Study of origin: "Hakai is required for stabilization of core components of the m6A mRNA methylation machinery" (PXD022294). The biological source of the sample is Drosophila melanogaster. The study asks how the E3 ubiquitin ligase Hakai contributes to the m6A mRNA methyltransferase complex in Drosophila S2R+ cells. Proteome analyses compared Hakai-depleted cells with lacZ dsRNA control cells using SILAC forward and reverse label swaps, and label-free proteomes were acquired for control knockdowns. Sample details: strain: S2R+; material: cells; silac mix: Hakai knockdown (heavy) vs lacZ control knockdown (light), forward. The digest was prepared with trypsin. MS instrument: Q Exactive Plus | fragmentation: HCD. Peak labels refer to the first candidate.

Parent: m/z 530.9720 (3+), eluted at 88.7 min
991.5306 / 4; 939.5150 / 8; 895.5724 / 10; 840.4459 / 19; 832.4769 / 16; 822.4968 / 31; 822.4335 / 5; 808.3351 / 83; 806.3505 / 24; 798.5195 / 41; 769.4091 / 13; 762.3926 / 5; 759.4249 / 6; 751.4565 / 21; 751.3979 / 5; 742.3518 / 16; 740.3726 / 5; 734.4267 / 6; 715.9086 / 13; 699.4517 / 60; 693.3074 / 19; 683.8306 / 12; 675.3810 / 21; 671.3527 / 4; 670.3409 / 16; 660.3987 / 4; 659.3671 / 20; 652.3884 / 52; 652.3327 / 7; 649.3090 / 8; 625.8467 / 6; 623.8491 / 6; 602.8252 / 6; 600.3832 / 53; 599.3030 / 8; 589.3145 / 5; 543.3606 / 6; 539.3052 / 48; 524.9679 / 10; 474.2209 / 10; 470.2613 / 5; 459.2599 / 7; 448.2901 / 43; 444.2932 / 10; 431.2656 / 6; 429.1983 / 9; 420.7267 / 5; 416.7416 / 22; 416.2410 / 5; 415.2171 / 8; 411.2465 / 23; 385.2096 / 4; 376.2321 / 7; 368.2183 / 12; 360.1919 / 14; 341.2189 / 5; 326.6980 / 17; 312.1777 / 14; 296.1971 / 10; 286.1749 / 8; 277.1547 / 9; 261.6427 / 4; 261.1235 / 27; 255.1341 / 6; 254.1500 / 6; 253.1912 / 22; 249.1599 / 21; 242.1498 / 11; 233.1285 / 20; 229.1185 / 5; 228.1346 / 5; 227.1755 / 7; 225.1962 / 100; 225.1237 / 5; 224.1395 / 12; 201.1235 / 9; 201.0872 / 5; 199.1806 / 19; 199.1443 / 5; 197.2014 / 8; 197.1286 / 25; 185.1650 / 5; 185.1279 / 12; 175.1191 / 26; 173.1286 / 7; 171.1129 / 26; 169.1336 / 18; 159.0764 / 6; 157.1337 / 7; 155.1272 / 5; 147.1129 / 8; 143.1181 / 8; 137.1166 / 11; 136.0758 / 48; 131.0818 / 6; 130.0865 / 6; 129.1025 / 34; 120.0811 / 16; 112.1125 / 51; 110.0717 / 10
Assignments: 652.3884 -> y5; 539.3052 -> y4; 822.4968 -> y7; 175.1191 -> y1; 171.1129 -> b3^2; 411.2465 -> y3; 675.3810 -> y12^2; 751.4565 -> y6; 840.4459 -> b8; 326.6980 -> y5^2; 670.3409 -> b6; 312.1777 -> y2; 769.4091 -> b7; 224.1395 -> b2-H2O; 242.1498 -> b2; 110.0717 -> imm. H; 524.9679 -> p-H2O^3; 429.1983 -> VEEA internal; 939.5150 -> b9; 599.3030 -> b5; 376.2321 -> y6^2; 652.3327 -> b6-H2O; 734.4267 -> y6-NH3; 625.8467 -> y11^2; 470.2613 -> b4; 225.1237 -> b2-NH3; 341.2189 -> b3; 420.7267 -> b8^2; 751.3979 -> b7-H2O; 822.4335 -> b8-H2O; 385.2096 -> b7^2; 261.6427 -> y4-NH3^2
What it could be:
  (+42.01)-AKVEEAVAVLQVHR | 0.75